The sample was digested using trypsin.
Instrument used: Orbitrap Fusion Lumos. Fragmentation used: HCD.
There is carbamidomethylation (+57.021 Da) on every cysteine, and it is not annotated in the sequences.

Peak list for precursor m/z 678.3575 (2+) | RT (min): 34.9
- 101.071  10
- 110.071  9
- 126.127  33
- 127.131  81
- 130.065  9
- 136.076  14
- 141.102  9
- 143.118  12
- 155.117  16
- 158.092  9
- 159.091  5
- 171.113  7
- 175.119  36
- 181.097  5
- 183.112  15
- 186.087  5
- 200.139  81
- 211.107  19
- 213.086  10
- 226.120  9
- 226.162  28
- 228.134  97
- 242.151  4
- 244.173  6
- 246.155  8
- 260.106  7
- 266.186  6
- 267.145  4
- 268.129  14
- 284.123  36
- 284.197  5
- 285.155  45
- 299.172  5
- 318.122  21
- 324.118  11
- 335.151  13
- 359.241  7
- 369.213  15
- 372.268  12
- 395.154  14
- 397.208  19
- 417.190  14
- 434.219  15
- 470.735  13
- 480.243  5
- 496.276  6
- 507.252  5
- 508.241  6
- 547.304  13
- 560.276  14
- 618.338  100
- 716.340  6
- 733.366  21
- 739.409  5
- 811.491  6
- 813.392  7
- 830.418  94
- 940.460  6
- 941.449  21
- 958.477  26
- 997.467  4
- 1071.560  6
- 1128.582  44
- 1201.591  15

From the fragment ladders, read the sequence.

Precursor m/z = 678.3575, charge = 2+, neutral mass = 1354.700 Da.

Stepping through the y ions from the C-terminus, beginning from water plus a proton (19.018):
y1 175.119: +156.101 = R
y2 335.151: +160.032 = C(+57.02)
y3 434.219: +99.068 = V
y4 547.304: +113.085 = L/I
y5 618.338: +71.034 = A
y6 733.366: +115.028 = D
y7 830.418: +97.052 = P
y8 958.477: +128.059 = Q
y9 1071.560: +113.083 = L/I
y10 1128.582: +57.022 = G
Mass difference, last y ion to MH+: 227.13 = maybe A + R, or L/I + N, or Q + V; order not shown

b ions read from the N-terminal end; the starting point is a proton (1.007):
b2 228.134: +227.127 = maybe A + R, or L/I + N, or Q + V; order not shown
b3 285.155: +57.021 = G

Result: [227.127 Da]GLQPDALVCR, incomplete where a mass is shown. Leu and Ile weigh the same, so both are written L.

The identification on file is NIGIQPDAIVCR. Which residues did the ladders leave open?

NI accounts for the 227.127 gap (calc. 227.127).
Peptide mass: 1354.703 Da (calculated).

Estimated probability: 99%
Assignments: y1 175.119 | y2 335.151 | y3 434.219 | y4 547.304 | y5 618.338 | y6 733.366 | y7 830.418 | y8 958.477 | y9 1071.560 | y10 1128.582 | b2 228.134 | b3 285.155 | y1-NH3 158.092 | y2-NH3 318.122 | y3-NH3 417.190 | y6-NH3 716.340 | y7-NH3 813.392 | y8-H2O 940.460 | y8-NH3 941.449 | y8-H2O²⁺ 470.735 | b2-NH3 211.107 | b3-H2O 267.145 | b3-NH3 268.129 | a2 200.139 | int. IG-CO 143.118 | int. IG 171.113 | int. PD 213.086 | int. QP 226.120 | int. IQ 242.151 | int. VC 260.106 | int. PDA 284.123 | int. IGI 284.197 | int. GIQ 299.172 | int. PDAI 397.208 | int. PDAIV 496.276 | immonium Q 101.071